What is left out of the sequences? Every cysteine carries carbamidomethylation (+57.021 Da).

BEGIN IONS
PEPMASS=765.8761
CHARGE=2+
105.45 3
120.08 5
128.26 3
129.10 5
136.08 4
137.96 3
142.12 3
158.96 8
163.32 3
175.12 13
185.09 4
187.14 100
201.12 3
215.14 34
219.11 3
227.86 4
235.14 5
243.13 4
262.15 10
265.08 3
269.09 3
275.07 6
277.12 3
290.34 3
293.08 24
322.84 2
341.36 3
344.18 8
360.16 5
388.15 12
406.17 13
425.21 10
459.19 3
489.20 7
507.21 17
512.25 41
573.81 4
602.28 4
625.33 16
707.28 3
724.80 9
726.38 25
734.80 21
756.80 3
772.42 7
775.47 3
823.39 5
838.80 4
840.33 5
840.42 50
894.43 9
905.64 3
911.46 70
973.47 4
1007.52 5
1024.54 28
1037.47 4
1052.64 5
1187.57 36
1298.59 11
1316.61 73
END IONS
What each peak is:
ion	m/z
y1	175.12
y2	262.15
y3	425.21
y4	512.25
y5	625.33
y6	726.38
y7	840.42
y8	911.46
y9	1024.54
y10	1187.57
y11	1316.61
b2	215.14
b3	344.18
b4	507.21
y7-17	823.39
y8-17	894.43
y9-17	1007.52
y11-18	1298.59
b4-18	489.20
b5-18	602.28
a2	187.14
internal IS	201.12
internal IE	243.13
internal EM(diox)-28	265.08
internal EM(diox)-18	275.07
internal M(diox)L	277.12
internal EM(diox)	293.08
internal IEM(diox)-18	388.15
internal IEM(diox)	406.17
imm Y	136.08
Putative peptide: TIEM(diox)LANTISYSR
Probability: 0.90
Mods: dioxidation on M4
Calculated monoisotopic mass: 1529.7396 Da
Intensity explained: 82%
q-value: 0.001
From protein: A-type ATP synthase subunit I (atpI, A0A060HN12)
Protein positions: 607-619
Taxon: Nitrososphaera viennensis

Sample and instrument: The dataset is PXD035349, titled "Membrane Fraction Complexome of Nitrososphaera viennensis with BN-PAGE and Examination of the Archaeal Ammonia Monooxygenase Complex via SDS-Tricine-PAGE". The sample analysed here came from Nitrososphaera viennensis EN76. For digestion, trypsin was used. Instrument: Q Exactive HF. These are deconvoluted peaks, so an ion of higher charge, the precursor included, can appear at its 1+ m/z.